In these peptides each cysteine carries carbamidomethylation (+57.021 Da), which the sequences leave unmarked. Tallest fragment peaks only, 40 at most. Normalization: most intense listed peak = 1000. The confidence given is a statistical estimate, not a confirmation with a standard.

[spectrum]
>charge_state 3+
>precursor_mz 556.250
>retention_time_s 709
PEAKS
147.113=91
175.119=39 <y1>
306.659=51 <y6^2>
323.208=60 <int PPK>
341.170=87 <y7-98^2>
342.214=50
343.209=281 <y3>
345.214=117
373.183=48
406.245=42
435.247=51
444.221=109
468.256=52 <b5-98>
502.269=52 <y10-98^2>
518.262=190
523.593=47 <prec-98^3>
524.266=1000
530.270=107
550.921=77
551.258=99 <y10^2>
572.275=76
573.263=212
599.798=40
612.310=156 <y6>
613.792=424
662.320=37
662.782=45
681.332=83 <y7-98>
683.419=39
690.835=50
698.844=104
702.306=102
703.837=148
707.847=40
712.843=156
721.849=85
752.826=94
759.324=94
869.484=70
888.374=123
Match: AANKT[Phospho]PPKS[Phospho]PGDPAR, fairly confident
Modified residues: phosphorylation on T5 and phosphorylation on S9
Molecular formula: C64H109N21O27P2
Intensity explained: 21%
Cleavages seen: 4 of 14
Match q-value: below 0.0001
Protein match: Tubulin polymerization-promoting protein (Tppp, Q7TQD2)
Location: 11-25
Taxon: Mus musculus
Measured neutral mass: 1665.728 Da

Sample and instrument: The sample was obtained from Mus musculus. Sample details: strain: C57; material: sensorimotor cortex homogenate; treatment: alpha-synuclein preformed fibrils; time: 3 months post-injection; extract: phosphopeptide enrichment (PolyMAC). The digestion used trypsin. The instrument in this experiment was Orbitrap Fusion Lumos; ions were fragmented by HCD.